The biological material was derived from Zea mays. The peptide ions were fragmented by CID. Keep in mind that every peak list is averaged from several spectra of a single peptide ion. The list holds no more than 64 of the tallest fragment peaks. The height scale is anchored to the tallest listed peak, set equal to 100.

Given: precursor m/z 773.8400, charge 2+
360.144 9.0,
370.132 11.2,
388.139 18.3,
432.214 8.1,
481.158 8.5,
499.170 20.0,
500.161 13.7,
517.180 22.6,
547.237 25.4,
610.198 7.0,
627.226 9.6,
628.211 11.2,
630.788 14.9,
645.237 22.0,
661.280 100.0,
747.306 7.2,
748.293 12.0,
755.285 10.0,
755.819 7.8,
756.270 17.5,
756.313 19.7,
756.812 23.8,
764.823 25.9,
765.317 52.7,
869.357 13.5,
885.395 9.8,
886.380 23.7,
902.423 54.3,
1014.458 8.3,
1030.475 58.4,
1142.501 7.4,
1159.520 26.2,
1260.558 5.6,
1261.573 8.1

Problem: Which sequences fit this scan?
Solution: DGNTEQQINDQER - very strong, 99%

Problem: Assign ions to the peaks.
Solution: 432.214 = y3 | 547.237 = y4 | 661.280 = y5 | 902.423 = y7 | 1030.475 = y8 | 1159.520 = y9 | 1260.558 = y10 | 630.788 = y10^2+ | 388.139 = b4 | 517.180 = b5 | 645.237 = b6 | 886.380 = b8 | 885.395 = y7-NH3 | 1142.501 = y9-NH3 | 370.132 = b4-H2O | 499.170 = b5-H2O | 500.161 = b5-NH3 | 627.226 = b6-H2O | 628.211 = b6-NH3 | 755.285 = b7-H2O | 756.270 = b7-NH3 | 869.357 = b8-NH3 | 360.144 = a4 | 764.823 = prec-H2O^2+ | 765.317 = prec-NH3^2+ | 1261.573 = y10 isotope

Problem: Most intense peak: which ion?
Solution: m/z 661.280 is assigned as y5, that is, the last 5 residues (NDQER), charge 1+.

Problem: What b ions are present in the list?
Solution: b4, b5, b6 and b8.

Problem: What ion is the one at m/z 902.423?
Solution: The m/z 902.423 peak is y7, meaning the last 7 residues (QINDQER), charge 1+.